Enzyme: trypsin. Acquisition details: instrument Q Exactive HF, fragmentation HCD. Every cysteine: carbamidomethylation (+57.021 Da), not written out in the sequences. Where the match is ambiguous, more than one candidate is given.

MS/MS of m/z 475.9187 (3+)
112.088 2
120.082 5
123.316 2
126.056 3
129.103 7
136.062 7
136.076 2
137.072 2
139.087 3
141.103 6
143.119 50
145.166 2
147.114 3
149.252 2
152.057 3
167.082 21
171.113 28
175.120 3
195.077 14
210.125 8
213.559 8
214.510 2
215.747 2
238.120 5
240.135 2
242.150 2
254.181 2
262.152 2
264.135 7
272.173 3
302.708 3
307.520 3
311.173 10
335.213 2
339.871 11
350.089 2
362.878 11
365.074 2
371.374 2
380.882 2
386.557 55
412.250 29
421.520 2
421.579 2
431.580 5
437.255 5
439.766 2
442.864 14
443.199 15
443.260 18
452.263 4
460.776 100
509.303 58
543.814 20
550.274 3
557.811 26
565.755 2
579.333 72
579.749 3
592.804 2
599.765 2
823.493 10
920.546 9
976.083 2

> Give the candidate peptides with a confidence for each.
#1 GLAS[+79.9663]PPPGGALRPR | 99%

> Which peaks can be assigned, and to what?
[(112.088, "Imm-R-NH3"), (143.119, "a2"), (171.113, "b2"), (175.120, "y1"), (242.150, "b3"), (272.173, "y2"), (311.173, "b4-H3PO4"), (335.213, "y6++"), (412.250, "y8++"), (443.260, "precursor-H3PO4+++"), (452.263, "y9-NH3++"), (460.776, "y9++"), (509.303, "y10++"), (543.814, "y11-H3PO4++"), (579.333, "y12-H3PO4++"), (592.804, "y11++"), (823.493, "y8"), (920.546, "y9")]